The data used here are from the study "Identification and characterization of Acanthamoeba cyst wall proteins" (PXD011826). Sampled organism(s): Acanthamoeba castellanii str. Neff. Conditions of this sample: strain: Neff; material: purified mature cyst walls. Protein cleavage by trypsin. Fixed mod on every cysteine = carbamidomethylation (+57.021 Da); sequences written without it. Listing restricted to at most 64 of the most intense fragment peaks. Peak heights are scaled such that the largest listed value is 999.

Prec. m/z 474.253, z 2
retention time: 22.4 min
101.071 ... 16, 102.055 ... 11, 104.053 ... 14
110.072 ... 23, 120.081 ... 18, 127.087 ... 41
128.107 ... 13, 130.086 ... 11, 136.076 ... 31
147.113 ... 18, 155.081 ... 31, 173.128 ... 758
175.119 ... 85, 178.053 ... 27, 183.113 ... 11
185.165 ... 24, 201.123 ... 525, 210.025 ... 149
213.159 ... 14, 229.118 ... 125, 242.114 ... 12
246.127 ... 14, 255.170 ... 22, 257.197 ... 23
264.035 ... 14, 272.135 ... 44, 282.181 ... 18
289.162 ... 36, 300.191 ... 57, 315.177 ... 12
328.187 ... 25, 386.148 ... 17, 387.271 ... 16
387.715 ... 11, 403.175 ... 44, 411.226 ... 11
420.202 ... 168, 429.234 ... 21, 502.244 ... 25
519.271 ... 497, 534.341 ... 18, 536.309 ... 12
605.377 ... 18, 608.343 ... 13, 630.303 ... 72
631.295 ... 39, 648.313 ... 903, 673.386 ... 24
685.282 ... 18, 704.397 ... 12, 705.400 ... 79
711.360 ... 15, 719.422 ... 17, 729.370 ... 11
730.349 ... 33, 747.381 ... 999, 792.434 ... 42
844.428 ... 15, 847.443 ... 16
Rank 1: SLVEVMNR, 0.99
Chemical formula: C39H70N12O13S
Matched intensity: 84%
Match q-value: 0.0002
Source protein: CBS domain containing protein (ACA1_077280, L8GM13)
Position in protein: 275-282
Organism: Acanthamoeba castellanii
Precursor neutral mass: 946.491 Da
Order not shown by the fragments: S1-L2
Ions assigned:
175.119: y1
289.162: y2
420.202: y3
519.271: y4
648.313: y5
747.381: y6
201.123: b2
300.191: b3
429.234: b4
272.135: y2-NH3
403.175: y3-NH3
502.244: y4-NH3
630.303: y5-H2O
729.370: y6-H2O
730.349: y6-NH3
183.113: b2-H2O
282.181: b3-H2O
411.226: b4-H2O
173.128: a2
185.165: LV-CO internal
213.159: LV internal
229.118: VE internal
328.187: VEV internal
102.055: imm. E
104.053: imm. M